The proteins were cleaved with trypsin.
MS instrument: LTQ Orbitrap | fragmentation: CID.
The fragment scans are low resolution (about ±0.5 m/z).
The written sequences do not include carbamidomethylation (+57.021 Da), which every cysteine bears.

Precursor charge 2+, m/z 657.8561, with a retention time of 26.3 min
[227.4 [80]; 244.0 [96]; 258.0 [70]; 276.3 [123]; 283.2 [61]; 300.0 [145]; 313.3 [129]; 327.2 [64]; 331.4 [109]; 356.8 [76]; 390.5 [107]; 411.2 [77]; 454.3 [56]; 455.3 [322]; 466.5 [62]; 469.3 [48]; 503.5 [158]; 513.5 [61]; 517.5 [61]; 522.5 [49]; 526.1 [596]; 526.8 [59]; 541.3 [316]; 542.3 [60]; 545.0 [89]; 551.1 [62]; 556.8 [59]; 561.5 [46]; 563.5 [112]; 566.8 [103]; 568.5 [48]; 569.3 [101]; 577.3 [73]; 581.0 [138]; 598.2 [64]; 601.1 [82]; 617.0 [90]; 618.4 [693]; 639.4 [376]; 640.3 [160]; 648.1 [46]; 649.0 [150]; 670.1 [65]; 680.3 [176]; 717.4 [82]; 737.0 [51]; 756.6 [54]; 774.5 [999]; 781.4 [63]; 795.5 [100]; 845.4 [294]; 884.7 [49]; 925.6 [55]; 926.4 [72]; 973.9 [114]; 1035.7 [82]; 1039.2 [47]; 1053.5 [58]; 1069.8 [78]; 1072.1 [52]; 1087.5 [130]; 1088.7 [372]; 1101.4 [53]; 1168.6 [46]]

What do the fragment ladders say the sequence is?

Converting the precursor at m/z 657.8561 (2+) to neutral mass gives 1313.698 Da.

Series: y; read from: C-terminus; start: water plus a proton (19.018):
y2 276.3: +257.3 = maybe A + W, or C(+57.02) + P, or E + K/Q, or R + T; order not shown
y3 390.5: +114.2 = N
y4 503.5: +113.0 = L/I
y5 618.4: +114.9 = D
y6 717.4: +99.0 = V
y7 774.5: +57.1 = G
y8 845.4: +70.9 = A
y10 1088.7: +243.3 = maybe D + K/Q, or E + N, or G + W, or R + S; order not shown
MH+ minus the last y ion: 226.0 = maybe E + P, or L/I + L/I; order not shown

Take a proton (1.007) as the start and read the b series from the N-terminus:
b2 227.4: +226.4 = maybe E + P, or L/I + L/I; order not shown
b ion 541.3: +313.9 = maybe K/Q + W; order not shown
b ion 925.6: +384.3 = an unread stretch
Difference between MH+ less water and the last b ion: 371.1 = an unread stretch

From these steps alone: [gap 226.4][gap 243.3]AGVDLN[gap 257.3]. Each L may be isoleucine.

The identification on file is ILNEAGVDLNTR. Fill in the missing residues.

226.4 = IL (calculated 226.168)
243.3 = NE (calculated 243.086)
257.3 = TR (calculated 257.149)
Total: 1313.694 Da calculated, 1313.698 Da from the precursor.

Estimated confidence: very strong, 99%
Explained peaks: y2 (276.3), y3 (390.5), y4 (503.5), y5 (618.4), y6 (717.4), y7 (774.5), y8 (845.4), y10 (1088.7), y10^2+ (545.0), b2 (227.4), b5 (541.3), b9 (925.6), y7-H2O (756.6), b7-NH3 (680.3), b8-NH3 (795.5), a3 (313.3), a5 (513.5), precursor-H2O^2+ (649.0), b5 M+1 (542.3)